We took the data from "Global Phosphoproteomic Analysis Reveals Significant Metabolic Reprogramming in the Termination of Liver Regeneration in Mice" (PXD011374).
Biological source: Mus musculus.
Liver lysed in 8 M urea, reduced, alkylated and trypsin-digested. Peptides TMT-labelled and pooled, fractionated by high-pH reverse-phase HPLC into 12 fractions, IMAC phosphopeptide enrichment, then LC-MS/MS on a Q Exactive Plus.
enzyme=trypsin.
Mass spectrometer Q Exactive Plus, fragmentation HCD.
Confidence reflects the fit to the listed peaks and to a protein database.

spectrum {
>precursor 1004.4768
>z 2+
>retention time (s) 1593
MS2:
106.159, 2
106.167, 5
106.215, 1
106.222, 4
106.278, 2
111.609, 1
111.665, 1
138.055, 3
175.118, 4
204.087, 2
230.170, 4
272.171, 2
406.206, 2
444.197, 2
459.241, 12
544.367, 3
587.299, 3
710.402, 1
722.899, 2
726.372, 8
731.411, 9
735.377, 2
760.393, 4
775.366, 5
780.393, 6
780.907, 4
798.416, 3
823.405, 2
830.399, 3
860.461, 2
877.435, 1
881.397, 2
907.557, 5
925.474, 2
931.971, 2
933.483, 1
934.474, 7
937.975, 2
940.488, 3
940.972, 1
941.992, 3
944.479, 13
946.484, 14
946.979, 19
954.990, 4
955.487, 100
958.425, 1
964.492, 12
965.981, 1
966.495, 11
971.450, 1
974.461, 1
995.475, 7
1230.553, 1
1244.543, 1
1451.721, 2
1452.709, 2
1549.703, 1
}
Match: [TMT6plex]-GGDGAPRGS[Phospho]PSPASVSSGR (0.90)
Modifications: a TMT 6/10/11-plex tag on the N-terminus and phosphorylation on S9; Precursor error: +0.8 ppm; Explained intensity: 56%; Cleavages seen: 6 of 18; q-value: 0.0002
Explained peaks: y1 175.12; tag ion 230.17; y4 406.21; b3 459.24; b5 587.30; y16-H3PO4(2+) 726.37; y8 760.39; y16(2+) 775.37; y9-NH3 830.40; y10 944.48; prec-H3PO4(2+) 955.49; b9-H3PO4 966.50; prec-H2O(2+) 995.48; b11-H2O 1230.55; y16-H3PO4 1451.72; y16 1549.70